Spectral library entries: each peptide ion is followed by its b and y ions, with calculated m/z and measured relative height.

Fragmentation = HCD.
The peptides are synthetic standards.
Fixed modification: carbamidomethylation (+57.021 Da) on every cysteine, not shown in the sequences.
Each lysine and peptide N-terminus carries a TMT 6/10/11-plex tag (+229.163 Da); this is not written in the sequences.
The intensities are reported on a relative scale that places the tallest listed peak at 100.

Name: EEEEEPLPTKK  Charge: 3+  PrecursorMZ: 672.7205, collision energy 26
359.213	12	b(1)
376.276	12	y(1)
466.321	100	y(4)++
488.255	12	b(2)
571.389	94	y(6)++
617.298	12	b(3)
635.910	24	y(7)++
700.432	18	y(8)++
746.341	18	b(4)
764.953	18	y(9)++
820.943	12	b(10)++
829.474	18	y(10)++
875.383	76	b(5)
1085.520	29	b(7)

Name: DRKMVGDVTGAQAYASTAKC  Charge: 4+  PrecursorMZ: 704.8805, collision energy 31
179.048	13	y(1)
304.175	2	y(3)++
345.197	1	b(1)
354.699	5	y(4)++
398.215	3	y(5)++
420.909	3	b(7)+++
433.734	2	y(6)++
506.622	2	b(10)+++
530.301	7	b(11)+++
536.306	49	y(2)
572.987	77	b(12)+++
596.666	100	b(13)+++
607.344	37	y(3)
630.860	7	b(7)++
651.021	28	b(14)+++
674.700	27	b(15)+++
703.710	6	b(16)+++
708.391	23	y(4)
730.918	2	b(9)++
794.948	24	b(11)++
795.423	56	y(5)
858.977	34	b(12)++
866.460	23	y(6)
880.158	3	b(19)+++
894.496	66	b(13)++
976.027	10	b(14)++
1011.546	9	b(15)++
1029.524	9	y(7)
1100.561	2	y(8)

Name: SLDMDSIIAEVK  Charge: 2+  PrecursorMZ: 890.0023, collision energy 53
317.202	85	b(1)
376.276	30	y(1)
430.286	22	b(2)
475.344	10	y(2)
545.313	100	b(3)
604.387	3	y(3)
675.424	3	y(4)
676.354	12	b(4)
788.508	2	y(5)
791.381	73	b(5)
878.413	22	b(6)
991.497	5	b(7)
1104.581	2	b(8)

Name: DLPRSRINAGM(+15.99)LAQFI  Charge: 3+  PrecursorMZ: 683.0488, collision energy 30
132.102	35	y(1)
279.170	100	y(2)
345.197	33	b(1)
356.221	6	b(4)++
407.229	6	y(3)
458.281	2	b(2)
477.788	4	b(6)++
591.350	6	y(5)
625.340	4	y(11)++
655.381	6	b(10)++
728.898	4	b(11)++
785.440	8	b(12)++
820.959	37	b(13)++
851.975	10	y(15)++
884.988	76	b(14)++
958.522	14	b(15)++

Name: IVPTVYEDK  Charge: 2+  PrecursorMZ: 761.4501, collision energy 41
343.254	100	b(1)
376.276	52	y(1)
442.323	48	b(2)
491.303	17	y(2)
620.345	13	y(3)
640.423	7	b(4)
739.492	5	b(5)
783.409	19	y(4)
882.477	7	y(5)
902.555	3	b(6)
983.525	4	y(6)
1031.597	1	b(7)
1080.578	31	y(7)
1146.624	3	b(8)
1179.646	7	y(8)